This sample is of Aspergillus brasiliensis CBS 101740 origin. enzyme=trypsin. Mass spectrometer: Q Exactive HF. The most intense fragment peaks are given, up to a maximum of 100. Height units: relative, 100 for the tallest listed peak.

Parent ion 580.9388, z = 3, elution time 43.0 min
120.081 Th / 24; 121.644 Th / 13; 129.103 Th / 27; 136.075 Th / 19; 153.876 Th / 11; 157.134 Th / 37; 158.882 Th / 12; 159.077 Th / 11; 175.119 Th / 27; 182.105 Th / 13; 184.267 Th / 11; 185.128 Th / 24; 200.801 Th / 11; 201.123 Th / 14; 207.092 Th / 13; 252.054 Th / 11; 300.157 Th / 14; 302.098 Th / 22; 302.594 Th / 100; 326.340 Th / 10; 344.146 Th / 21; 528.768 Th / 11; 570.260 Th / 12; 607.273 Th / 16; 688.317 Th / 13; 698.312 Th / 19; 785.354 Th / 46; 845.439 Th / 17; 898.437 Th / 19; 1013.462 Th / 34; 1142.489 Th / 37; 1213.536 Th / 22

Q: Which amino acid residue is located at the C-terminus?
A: Arginine (R).

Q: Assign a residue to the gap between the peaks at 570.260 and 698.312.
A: The match is glutamine (Q): gap 128.052, residue mass 128.059.

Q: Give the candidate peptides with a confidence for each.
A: LADDLAEDLSQEHER (near certain, 99%)

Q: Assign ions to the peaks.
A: 157.134 = a2 | 175.119 = y1 | 185.128 = b2 | 201.123 = int LS | 300.157 = b3 | 302.098 = int ADD | 344.146 = int DDL | 570.260 = y4 | 607.273 = y10++ | 698.312 = y5 | 785.354 = y6 | 898.437 = y7 | 1013.462 = y8 | 1142.489 = y9 | 1213.536 = y10

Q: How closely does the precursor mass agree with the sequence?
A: Calculated m/z: 580.9394; error: -0.9 ppm.